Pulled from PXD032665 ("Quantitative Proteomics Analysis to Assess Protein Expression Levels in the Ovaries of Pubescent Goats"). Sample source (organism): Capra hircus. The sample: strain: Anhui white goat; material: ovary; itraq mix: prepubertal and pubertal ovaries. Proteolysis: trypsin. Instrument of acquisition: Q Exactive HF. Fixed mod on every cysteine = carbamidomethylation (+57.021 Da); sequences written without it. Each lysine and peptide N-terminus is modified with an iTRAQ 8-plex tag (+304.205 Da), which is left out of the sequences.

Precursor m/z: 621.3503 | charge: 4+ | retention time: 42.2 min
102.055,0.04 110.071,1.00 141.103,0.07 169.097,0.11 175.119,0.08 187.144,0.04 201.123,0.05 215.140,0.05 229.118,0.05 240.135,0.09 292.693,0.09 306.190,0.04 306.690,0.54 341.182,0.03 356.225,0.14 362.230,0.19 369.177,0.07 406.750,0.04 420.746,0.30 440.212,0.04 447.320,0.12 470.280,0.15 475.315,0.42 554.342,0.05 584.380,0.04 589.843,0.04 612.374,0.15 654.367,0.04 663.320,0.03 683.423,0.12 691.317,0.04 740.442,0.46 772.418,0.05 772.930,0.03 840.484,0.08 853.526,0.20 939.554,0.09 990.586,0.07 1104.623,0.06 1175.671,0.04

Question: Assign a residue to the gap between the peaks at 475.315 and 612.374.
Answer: The gap is 137.059, which matches histidine (H), residue mass 137.059.

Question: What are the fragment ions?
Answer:
175.119 y1+ +R
683.423 y6+
740.442 y7+ +G
853.526 y8+ +L
990.586 y9+ +H
1104.623 y10+ +N
1175.671 y11+ +A
772.418 y15++
362.230 b1+ +G
475.315 b2+ +I
612.374 b3+ +H
306.690 b3++
356.225 b4++ +V
840.484 b5+ +E
420.746 b5++
939.554 b6+ +V
470.280 b6++
589.843 b9++ +PAA
654.367 b10++ +E
447.320 a2+
584.380 a3+
141.103 internal PA-CO
169.097 internal PA
201.123 internal VE-CO
229.118 internal VE
240.135 internal PAA
369.177 internal PAAE
440.212 internal PAAEA
102.055 imm(E)
110.071 imm(H)

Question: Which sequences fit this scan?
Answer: GIHVEVPAAEANHLGPLQVAR
Confidence: 99%

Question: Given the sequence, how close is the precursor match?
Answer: The theoretical value, m/z 621.3513, yields a relative error of -1.5 ppm.

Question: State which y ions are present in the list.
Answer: y1, y6, y7, y8, y9, y10, y11 and y15.

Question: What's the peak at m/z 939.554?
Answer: The m/z 939.554 peak is b6+, meaning the first 6 residues (GIHVEV), charge 1+.

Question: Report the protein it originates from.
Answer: Electron transfer flavoprotein subunit beta (ETFB, A0A452EW92), residues 86 to 106.